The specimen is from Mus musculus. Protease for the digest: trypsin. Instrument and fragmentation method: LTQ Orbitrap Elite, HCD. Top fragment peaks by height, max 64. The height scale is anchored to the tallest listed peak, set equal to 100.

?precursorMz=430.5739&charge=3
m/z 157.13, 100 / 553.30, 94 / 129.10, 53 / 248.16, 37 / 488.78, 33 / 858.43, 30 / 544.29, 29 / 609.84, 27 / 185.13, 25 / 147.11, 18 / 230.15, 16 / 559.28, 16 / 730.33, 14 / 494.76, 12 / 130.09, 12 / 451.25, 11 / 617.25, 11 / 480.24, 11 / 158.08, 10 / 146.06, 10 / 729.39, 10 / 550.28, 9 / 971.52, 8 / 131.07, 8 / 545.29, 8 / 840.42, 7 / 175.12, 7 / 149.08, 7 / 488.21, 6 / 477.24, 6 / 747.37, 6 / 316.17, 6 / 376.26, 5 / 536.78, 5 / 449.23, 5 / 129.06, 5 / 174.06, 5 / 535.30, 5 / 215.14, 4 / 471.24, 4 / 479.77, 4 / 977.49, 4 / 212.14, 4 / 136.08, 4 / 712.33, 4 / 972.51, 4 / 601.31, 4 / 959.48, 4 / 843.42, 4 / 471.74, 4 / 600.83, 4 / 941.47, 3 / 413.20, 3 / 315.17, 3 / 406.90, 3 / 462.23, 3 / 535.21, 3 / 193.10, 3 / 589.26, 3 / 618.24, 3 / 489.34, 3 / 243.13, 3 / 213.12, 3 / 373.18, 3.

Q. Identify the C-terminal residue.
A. K, lysine.

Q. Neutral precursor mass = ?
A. 1288.700 Da, found by subtracting 1.00728 from the m/z and multiplying the difference by 3.

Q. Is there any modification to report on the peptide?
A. No modification to report.

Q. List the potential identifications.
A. ALESRDELKTK
Estimated confidence: 0.99

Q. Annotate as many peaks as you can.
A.
| m/z | ion |
|---|---|
| 147.11 | y1 |
| 248.16 | y2 |
| 376.26 | y3 |
| 489.34 | y4 |
| 488.78 | y8^2+ |
| 553.30 | y9^2+ |
| 609.84 | y10^2+ |
| 406.90 | y10^3+ |
| 185.13 | b2 |
| 129.10 | y1-H2O |
| 130.09 | y1-NH3 |
| 230.15 | y2-H2O |
| 479.77 | y8-H2O^2+ |
| 544.29 | y9-H2O^2+ |
| 600.83 | y10-H2O^2+ |
| 157.13 | a2 |
| 215.14 | int LE-CO |
| 243.13 | int LE |
| 373.18 | int ESR |
| 488.21 | int ESRD |